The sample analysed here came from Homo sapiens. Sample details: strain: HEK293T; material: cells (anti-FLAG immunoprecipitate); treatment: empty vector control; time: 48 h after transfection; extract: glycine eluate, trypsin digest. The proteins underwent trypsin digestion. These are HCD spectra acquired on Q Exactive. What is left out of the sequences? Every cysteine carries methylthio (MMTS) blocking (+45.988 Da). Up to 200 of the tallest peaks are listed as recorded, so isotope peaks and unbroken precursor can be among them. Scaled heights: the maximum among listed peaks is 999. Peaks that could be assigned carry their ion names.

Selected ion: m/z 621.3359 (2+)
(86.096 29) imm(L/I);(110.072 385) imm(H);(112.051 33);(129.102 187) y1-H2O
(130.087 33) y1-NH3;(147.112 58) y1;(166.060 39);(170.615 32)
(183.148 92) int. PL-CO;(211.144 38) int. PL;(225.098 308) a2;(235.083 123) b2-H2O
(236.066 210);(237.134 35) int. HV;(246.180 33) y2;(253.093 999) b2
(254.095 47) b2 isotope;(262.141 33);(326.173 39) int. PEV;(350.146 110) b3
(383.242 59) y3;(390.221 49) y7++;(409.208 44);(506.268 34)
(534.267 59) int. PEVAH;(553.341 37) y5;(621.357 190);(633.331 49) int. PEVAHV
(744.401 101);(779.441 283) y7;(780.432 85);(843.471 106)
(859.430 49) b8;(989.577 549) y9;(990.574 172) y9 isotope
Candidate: DHPLPEVAHVK
Certainty: 99%
Mods: none
Calculated mass: 1240.6564 Da
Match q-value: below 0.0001
Protein's organism: Homo sapiens
Measured neutral mass: 1240.657 Da
Order not fixed by the main ion series: D1-H2, P5-E6, V7-A8